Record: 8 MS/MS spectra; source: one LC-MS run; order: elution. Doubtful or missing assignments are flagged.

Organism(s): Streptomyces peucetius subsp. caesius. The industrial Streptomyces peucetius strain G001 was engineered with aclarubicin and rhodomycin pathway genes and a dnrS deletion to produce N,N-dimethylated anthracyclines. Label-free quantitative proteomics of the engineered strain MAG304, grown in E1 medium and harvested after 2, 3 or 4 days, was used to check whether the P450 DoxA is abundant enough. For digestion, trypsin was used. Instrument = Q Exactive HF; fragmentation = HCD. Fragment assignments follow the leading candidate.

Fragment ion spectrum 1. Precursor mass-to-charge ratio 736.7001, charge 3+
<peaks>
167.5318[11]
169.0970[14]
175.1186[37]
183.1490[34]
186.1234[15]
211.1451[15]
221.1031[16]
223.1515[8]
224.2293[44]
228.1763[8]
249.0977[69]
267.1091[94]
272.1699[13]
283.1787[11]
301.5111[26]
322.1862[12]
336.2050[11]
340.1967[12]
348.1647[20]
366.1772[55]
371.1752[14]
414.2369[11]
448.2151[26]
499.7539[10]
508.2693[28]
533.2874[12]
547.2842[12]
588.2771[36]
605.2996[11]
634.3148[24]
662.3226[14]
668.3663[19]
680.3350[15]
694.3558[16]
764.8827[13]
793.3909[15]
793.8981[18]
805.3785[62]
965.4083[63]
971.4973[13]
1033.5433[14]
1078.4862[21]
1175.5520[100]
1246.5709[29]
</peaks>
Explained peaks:
- y1+, 175.1186
- y4+, 448.2151
- y5+, 547.2842
- y6+, 634.3148
- y8+, 805.3785
- y9+, 965.4083
- y10+, 1078.4862
- y11+, 1175.5520
- y11++, 588.2771
- y12+, 1246.5709
- y15++, 764.8827
- y18++, 971.4973
- b2+, 267.1091
- b3+, 366.1772
- b5+, 680.3350
- b9+, 1033.5433
- b2-H2O+, 249.0977
- b3-H2O+, 348.1647
- b4-H2O+, 533.2874
- b5-H2O+, 662.3226
- b9-H2O++, 508.2693
- AP internal, 169.0970
- PL-CO internal, 183.1490
- GK internal, 186.1234
- PL internal, 211.1451
- PGK internal, 283.1787
- PLC[Carbamidomethyl] internal, 371.1752
- VK[Carbamidomethyl]E internal, 414.2369
Call: EHVK[Carbamidomethyl]EPGKAPLC[Carbamidomethyl]GNSVGTDR
Reliability: 0.70
Lower-ranked matches: -

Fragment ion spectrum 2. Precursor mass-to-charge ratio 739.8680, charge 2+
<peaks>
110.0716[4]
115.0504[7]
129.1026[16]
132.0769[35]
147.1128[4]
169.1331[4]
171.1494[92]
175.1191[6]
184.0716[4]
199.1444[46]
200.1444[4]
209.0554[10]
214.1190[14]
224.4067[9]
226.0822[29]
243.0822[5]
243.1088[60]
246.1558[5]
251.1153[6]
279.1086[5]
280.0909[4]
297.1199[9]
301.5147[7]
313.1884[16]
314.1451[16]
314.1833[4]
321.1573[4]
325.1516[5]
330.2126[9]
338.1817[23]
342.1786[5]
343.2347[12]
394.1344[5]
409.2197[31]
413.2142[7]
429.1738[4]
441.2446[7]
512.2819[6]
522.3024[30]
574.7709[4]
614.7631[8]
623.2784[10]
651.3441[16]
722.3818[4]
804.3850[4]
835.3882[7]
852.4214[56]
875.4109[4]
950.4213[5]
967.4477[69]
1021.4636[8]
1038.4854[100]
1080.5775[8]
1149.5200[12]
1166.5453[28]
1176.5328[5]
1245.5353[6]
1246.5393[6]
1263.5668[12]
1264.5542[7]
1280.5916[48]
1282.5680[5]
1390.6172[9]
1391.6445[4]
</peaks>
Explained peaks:
- y2+, 338.1817
- y3+, 409.2197
- y4+, 522.3024
- y5+, 651.3441
- y7+, 852.4214
- y8+, 967.4477
- y9+, 1038.4854
- y10+, 1166.5453
- y11+, 1280.5916
- b2+, 199.1444
- b3+, 313.1884
- b4+, 441.2446
- b5+, 512.2819
- y2-NH3+, 321.1573
- y7-NH3+, 835.3882
- y8-NH3+, 950.4213
- y9-NH3+, 1021.4636
- y10-NH3+, 1149.5200
- y10-H2O++, 574.7709
- y11-NH3+, 1263.5668
- a2+, 171.1494
- VN internal, 214.1190
- NQ internal, 243.1088
- NQA internal, 314.1451
- VNQ internal, 342.1786
- VNQA internal, 413.2142
- NQAD internal, 429.1738
Call: VVNQADNSELARY
Reliability: 0.99
Lower-ranked matches: -

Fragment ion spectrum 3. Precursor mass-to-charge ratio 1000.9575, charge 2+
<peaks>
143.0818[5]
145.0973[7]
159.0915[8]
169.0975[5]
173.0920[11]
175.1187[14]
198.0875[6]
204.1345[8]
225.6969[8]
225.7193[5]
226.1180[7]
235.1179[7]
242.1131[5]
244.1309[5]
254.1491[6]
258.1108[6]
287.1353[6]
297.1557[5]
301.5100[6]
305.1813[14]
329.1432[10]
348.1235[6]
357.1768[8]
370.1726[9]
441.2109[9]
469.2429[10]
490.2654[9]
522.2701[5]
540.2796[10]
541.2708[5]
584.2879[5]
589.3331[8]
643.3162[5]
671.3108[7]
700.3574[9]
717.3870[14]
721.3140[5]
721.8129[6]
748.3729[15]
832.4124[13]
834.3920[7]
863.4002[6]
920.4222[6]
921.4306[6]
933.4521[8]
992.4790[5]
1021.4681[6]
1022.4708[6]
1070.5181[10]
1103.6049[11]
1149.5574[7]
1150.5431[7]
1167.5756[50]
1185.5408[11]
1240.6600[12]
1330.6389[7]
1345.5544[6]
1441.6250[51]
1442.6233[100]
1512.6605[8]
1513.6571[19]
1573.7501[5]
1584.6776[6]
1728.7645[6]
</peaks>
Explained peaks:
- y1+, 175.1187
- y6+, 748.3729
- y7+, 863.4002
- y8+, 920.4222
- y9+, 1021.4681
- y12+, 1441.6250
- y12++, 721.3140
- y13+, 1512.6605
- b2+, 173.0920
- b3-H2O+, 254.1491
- b6-H2O+, 469.2429
- b7-H2O+, 540.2796
- a2+, 145.0973
- VGS-H2O internal, 226.1180
- VGS internal, 244.1309
- GSAA internal, 287.1353
- y12++ M+1, 721.8129
- y8+ M+1, 921.4306
- y9+ M+1, 1022.4708
- y12+ M+1, 1442.6233
- y13+ M+1, 1513.6571
Call: TAVGSAAPC[Carbamidomethyl]YTGDNSLC[Carbamidomethyl]VR via the M+2 peak
Reliability: 0.90
Lower-ranked matches: -

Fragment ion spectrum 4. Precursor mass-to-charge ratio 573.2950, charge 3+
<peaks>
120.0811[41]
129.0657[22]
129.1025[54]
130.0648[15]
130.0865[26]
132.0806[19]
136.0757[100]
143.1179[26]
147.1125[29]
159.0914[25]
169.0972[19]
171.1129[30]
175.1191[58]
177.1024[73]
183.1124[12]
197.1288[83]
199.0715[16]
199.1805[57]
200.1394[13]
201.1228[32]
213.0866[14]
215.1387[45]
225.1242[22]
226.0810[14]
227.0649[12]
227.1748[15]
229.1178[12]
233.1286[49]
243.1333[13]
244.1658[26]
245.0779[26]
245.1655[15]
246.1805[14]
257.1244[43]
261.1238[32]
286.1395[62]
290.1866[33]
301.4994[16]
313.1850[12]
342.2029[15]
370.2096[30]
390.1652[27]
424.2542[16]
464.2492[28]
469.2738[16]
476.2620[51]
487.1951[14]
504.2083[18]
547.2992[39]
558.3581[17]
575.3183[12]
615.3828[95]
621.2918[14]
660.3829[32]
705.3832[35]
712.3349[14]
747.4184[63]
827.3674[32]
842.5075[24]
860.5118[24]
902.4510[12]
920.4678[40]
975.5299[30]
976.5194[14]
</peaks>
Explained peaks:
- y1+, 147.1125
- y2+, 246.1805
- y4++, 244.1658
- y5+, 558.3581
- y6+, 615.3828
- y8+, 842.5075
- b2+, 243.1333
- y1-H2O+, 129.1025
- y1-NH3+, 130.0865
- b2-H2O+, 225.1242
- a2+, 215.1387
- GAQ internal, 257.1244
- AQL internal, 313.1850
- LGAQ internal, 370.2096
- PYE internal, 390.1652
- PYEN internal, 504.2083
- Imm-Y, 136.0757
Call: EIEDPYENLGAQLVK
Reliability: 0.99
Lower-ranked matches: -

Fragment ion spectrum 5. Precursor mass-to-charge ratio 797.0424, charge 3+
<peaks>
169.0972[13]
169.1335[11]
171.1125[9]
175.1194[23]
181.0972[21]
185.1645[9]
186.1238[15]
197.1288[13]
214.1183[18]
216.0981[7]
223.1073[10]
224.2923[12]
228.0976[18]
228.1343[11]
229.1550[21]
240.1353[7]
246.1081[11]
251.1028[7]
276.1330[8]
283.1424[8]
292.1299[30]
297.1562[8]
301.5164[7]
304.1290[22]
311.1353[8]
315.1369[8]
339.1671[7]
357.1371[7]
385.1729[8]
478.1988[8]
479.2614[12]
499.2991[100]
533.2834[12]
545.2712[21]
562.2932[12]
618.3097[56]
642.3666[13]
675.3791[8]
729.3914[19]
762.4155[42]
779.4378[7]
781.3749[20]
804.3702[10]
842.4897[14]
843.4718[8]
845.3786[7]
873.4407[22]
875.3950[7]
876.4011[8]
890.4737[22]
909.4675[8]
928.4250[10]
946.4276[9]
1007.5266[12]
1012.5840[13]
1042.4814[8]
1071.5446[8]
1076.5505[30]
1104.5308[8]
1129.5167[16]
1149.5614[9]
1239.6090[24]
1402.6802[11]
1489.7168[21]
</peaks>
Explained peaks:
- y6+, 618.3097
- y7+, 781.3749
- y9+, 1042.4814
- y10+, 1129.5167
- b3+, 228.1343
- b9+, 875.3950
- b10+, 946.4276
- b4-H2O+, 339.1671
- b9+ M+1, 876.4011
Call: AGVEQADGFAVN[Deamidated]VSNFYPTDASK via the M+1 peak
Reliability: 0.85
Lower-ranked matches: -

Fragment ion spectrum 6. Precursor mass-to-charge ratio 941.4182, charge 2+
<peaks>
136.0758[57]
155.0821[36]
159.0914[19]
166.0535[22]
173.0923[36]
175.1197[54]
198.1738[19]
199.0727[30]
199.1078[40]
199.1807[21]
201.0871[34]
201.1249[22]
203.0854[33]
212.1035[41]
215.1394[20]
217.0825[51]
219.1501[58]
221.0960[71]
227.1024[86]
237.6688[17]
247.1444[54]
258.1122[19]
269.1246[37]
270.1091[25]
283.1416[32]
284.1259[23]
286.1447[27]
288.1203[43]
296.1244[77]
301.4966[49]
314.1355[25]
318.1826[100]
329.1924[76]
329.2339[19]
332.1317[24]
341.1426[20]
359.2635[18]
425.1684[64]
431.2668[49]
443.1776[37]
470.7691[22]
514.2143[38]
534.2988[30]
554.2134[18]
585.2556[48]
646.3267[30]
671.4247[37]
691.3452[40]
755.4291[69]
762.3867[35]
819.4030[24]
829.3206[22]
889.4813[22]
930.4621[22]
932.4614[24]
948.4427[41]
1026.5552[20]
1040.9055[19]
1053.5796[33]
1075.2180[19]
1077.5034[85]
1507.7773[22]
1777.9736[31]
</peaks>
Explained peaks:
- y2+, 221.0960
- b2+, 247.1444
- b3+, 318.1826
- b4+, 431.2668
- b6+, 691.3452
- b7+, 762.3867
- b8+, 819.4030
- b9+, 948.4427
- b10+, 1077.5034
- y2-H2O+, 203.0854
- a2+, 219.1501
- SEA-H2O internal, 270.1091
- SEA internal, 288.1203
- PES-H2O internal, 296.1244
- PES internal, 314.1355
- EPES internal, 443.1776
- PESEA internal, 514.2143
- PESEAA internal, 585.2556
Call: FVALMEAGEEPESEAAMA
Reliability: 0.99
Lower-ranked matches: -

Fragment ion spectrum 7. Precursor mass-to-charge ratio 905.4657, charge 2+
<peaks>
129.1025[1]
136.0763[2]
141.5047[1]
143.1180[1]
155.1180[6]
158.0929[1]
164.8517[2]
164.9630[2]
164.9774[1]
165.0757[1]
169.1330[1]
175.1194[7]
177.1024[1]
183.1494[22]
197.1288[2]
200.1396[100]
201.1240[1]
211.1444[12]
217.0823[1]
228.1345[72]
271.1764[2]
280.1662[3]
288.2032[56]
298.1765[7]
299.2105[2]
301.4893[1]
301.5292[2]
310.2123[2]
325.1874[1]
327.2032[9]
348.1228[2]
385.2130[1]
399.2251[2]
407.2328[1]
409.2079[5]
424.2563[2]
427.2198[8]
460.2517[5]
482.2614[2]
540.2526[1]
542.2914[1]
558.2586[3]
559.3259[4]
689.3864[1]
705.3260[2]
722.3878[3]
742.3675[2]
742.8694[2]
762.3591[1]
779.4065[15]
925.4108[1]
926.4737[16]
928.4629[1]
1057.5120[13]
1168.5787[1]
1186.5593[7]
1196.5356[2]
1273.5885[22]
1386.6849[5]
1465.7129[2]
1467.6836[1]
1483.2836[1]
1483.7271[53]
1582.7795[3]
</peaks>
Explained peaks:
- y1+, 175.1194
- y2+, 288.2032
- y4+, 460.2517
- y5+, 559.3259
- y6+, 722.3878
- y7+, 779.4065
- y8+, 926.4737
- y9+, 1057.5120
- y10+, 1186.5593
- y11+, 1273.5885
- y12+, 1386.6849
- y13+, 1483.7271
- y13++, 742.3675
- b2+, 228.1345
- b3+, 327.2032
- b4+, 424.2563
- y1-NH3+, 158.0929
- y2-NH3+, 271.1764
- y5-NH3+, 542.2914
- y13-H2O+, 1465.7129
- a2+, 200.1396
- a3+, 299.2105
- VP-CO internal, 169.1330
- PL-CO internal, 183.1494
- VP internal, 197.1288
- LS internal, 201.1240
- PL internal, 211.1444
- SE internal, 217.0823
- PLS-H2O internal, 280.1662
- PLS internal, 298.1765
- LVP internal, 310.2123
- SEM internal, 348.1228
- PLSE internal, 427.2198
- PLSEM internal, 558.2586
- PLSEMF internal, 705.3260
- Imm-Y, 136.0763
- y13++ M+1, 742.8694
Call: [Carbamidomethyl]-GLVPLSEMFGYVGDLR
Reliability: 0.70
Lower-ranked matches: -

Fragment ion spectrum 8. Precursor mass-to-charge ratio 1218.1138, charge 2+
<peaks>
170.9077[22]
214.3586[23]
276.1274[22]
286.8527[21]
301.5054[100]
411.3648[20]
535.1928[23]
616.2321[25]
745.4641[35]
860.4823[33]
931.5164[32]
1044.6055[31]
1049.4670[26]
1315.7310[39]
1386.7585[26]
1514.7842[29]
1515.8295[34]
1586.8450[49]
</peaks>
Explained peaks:
- y7+, 745.4641
- y8+, 860.4823
- y9+, 931.5164
- y10+, 1044.6055
- y13+, 1315.7310
- y14+, 1386.7585
- b6-H2O+, 616.2321
Call: DVC[Carbamidomethyl]GTTDVAQAAAELADLATATLR via the M+2 peak
Reliability: 0.80
Lower-ranked matches: DVC[Carbamidomethyl]GTTDVAQ[Deamidated]AAAELADLATATLR via the M+1 peak, 0.05